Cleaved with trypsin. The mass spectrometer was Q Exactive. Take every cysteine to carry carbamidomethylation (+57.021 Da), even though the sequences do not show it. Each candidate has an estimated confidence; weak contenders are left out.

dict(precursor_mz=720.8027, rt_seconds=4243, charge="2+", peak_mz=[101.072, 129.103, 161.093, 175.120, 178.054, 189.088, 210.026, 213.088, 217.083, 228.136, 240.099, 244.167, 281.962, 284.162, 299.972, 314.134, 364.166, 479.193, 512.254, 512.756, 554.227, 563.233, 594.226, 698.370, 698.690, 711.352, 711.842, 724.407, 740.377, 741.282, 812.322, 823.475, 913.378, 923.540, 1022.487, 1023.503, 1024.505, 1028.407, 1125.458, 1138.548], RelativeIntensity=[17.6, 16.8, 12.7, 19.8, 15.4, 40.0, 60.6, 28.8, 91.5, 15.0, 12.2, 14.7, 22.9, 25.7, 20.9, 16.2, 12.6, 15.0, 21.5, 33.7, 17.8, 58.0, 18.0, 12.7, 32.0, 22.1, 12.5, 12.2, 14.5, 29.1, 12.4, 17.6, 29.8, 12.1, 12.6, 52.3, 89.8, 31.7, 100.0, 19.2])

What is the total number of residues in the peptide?
It contains 13 residues.

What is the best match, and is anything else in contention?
{"TDVPDTAFDDCGK": 0.99}

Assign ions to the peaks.
129.103: y_1-H2O
189.088: a_2
213.088: internal-PD
217.083: b_2
314.134: internal-PDT
364.166: y_3
479.193: y_4
554.227: y_10-H2O++
563.233: y_10++
594.226: y_5
741.282: y_6
812.322: y_7
913.378: y_8
1028.407: y_9
1125.458: y_10

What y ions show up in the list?
y3, y4, y5, y6, y7, y8, y9 and y10.

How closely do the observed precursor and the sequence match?
Theoretical m/z 720.8010; mass error +2.3 ppm.